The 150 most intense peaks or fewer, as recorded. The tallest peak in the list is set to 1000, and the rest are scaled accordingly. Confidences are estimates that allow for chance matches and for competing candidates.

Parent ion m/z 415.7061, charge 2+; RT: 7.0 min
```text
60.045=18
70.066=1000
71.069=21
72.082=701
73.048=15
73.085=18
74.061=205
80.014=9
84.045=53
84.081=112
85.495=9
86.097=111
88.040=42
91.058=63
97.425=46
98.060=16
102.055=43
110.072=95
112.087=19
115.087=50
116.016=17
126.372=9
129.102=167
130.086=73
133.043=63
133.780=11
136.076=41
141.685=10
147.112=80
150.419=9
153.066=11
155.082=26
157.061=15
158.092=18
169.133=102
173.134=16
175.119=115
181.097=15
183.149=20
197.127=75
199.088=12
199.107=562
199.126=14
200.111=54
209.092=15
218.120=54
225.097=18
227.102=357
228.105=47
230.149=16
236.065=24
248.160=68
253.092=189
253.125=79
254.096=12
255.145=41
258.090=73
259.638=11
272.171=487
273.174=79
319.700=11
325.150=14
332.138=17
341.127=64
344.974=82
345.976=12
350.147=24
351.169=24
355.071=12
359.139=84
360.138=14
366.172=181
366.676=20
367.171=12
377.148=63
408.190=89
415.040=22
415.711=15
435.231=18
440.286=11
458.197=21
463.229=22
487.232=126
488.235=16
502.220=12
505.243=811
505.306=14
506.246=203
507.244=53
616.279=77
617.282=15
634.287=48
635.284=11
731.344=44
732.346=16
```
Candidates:
#1 VPEPGCTK: 99%
PTMs: none
Calculated monoisotopic mass: 829.4004 Da
Error: -3.3 ppm
Backbone bonds with an ion: 7 of 7
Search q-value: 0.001
Protein: Small proline-rich protein 3 (SPRR3, Q9UBC9)
Protein's organism: Homo sapiens
Fragment matches: {"70.07": "P immonium", "71.07": "P immonium isotope", "72.08": "V immonium", "73.09": "V immonium isotope", "74.06": "T immonium", "84.05": "E-H2O immonium", "84.08": "K-NH3 immonium", "102.06": "E immonium", "129.10": "y1-H2O", "130.09": "y1-NH3", "147.11": "y1", "155.08": "internal-PG", "169.13": "a2", "197.13": "b2", "199.11": "internal-PE-CO", "200.11": "internal-PE-CO isotope", "209.09": "internal-PE-H2O", "227.10": "internal-PE", "228.11": "internal-PE isotope", "230.15": "y2-H2O", "248.16": "y2", "253.13": "y5^2+", "258.09": "internal-PGC", "351.17": "y3", "359.14": "internal-PGCT", "366.17": "y7^2+", "366.68": "y7^2+ isotope", "408.19": "y4", "487.23": "y5-H2O", "488.24": "y5-H2O isotope", "505.24": "y5", "506.25": "y5 isotope", "616.28": "y6-H2O", "617.28": "y6-H2O isotope", "634.29": "y6", "635.28": "y6 isotope", "731.34": "y7", "732.35": "y7 isotope"}

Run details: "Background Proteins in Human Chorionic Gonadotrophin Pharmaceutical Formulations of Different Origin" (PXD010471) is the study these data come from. The sample is from Homo sapiens. Proteins were digested with trypsin. MS instrument: Q Exactive | fragmentation: HCD.